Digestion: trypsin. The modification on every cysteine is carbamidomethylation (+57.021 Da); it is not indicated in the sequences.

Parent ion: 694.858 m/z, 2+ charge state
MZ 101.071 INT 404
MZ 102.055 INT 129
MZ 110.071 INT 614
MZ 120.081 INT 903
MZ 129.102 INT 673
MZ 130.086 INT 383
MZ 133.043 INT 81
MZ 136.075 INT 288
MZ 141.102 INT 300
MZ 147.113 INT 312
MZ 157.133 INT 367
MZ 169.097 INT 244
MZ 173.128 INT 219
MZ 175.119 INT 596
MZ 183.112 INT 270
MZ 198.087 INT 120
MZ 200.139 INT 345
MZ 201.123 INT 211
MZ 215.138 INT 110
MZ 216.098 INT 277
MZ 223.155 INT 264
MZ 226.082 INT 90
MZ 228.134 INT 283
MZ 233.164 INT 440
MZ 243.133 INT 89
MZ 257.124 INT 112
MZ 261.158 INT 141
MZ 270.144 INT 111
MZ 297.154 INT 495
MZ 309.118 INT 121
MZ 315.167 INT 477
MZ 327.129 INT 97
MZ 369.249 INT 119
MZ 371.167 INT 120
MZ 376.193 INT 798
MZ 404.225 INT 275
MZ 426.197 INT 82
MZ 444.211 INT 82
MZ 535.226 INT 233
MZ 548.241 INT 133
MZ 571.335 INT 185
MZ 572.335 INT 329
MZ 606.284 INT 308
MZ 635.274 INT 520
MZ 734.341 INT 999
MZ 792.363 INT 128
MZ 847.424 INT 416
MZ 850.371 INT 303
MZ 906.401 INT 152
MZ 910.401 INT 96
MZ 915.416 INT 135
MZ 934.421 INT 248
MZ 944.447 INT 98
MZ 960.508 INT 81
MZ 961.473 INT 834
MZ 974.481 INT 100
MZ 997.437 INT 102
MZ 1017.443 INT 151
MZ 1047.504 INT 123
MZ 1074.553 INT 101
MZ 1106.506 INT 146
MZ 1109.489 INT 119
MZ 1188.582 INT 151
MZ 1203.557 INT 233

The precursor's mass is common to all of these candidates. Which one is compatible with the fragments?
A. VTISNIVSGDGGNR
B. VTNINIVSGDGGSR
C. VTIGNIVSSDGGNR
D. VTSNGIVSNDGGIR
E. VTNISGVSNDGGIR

B (VTNINIVSGDGGSR). Number of matched b and y ions: 3 for A, 10 for B, 3 for C, 3 for D and 6 for E.

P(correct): 0.99
Fragment annotation: a2 = 173.128, y1 = 175.119, b2-18 = 183.112, b2 = 201.123, b3-18 = 297.154, b3 = 315.167, y4 = 376.193, y6 = 548.241, y7 = 635.274, y8 = 734.341, y9 = 847.424, y10-17 = 944.447, y10 = 961.473, y11 = 1074.553